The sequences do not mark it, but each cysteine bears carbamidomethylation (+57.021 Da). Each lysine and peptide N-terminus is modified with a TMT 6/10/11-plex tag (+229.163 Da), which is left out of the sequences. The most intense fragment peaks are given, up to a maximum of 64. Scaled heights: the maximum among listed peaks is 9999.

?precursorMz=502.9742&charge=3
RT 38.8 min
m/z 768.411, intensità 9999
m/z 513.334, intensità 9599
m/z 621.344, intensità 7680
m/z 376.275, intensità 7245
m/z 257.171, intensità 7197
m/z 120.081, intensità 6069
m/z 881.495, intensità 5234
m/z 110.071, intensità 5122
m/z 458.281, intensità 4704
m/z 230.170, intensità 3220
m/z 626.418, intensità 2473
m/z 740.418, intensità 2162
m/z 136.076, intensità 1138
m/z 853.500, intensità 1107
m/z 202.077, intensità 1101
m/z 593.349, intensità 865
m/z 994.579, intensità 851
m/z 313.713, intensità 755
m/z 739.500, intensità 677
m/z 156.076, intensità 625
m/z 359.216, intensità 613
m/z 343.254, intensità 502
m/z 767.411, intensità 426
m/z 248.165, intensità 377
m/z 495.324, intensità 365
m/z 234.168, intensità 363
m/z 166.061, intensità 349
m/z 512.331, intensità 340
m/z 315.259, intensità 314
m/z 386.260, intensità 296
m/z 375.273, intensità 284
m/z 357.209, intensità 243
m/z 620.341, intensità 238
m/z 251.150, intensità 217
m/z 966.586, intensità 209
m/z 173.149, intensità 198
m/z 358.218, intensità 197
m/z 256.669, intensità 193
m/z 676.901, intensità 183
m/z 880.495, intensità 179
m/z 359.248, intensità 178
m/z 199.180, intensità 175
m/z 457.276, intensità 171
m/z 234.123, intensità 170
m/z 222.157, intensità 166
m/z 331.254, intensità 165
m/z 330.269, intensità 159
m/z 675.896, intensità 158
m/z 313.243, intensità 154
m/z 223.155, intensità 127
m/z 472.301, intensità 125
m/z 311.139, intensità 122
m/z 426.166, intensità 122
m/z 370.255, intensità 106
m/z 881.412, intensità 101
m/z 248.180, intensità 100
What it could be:
1) LDYFLIHK 99%
PTMs: only the fixed ones; Chemical formula: C68[13C]8H117N13[15N]2O16; Monoisotopic mass: 1505.9012 Da; Precursor error: -0.3 ppm; Intensity explained: 91%; Bond coverage: 7 of 7; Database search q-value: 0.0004; From protein: GNAT family N-acetyltransferase (EU348_10545, A0A411DMJ9); Protein positions: 198-205; Cleavage: one end was not made by the enzyme
Marked peaks: y1 = 376.28, y2 = 513.33, y2 2+ = 257.17, y3 = 626.42, y3 2+ = 313.71, y4 = 739.50, y4 2+ = 370.26, b1 = 343.25, b2 = 458.28, b3 = 621.34, b4 = 768.41, b5 = 881.50, b6 = 994.58, y1-NH3 = 359.25, y2-H2O = 495.32, a1 = 315.26, a3 = 593.35, a4 = 740.42, a5 = 853.50, a6 = 966.59, internal IH-CO = 223.16, internal IH = 251.15, internal YF = 311.14, internal DYF = 426.17, imm H = 110.07, imm F = 120.08, imm Y = 136.08, tag ion = 230.17

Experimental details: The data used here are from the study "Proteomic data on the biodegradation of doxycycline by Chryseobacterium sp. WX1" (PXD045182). The sample was sourced from Chryseobacterium sp. P567. Conditions of this sample: strain: WX1; material: cells; time: 24 h; medium: doxycycline degradation medium. Cleaved with trypsin. For these measurements the instrument was Orbitrap Exploris 480 and fragmentation was done by HCD.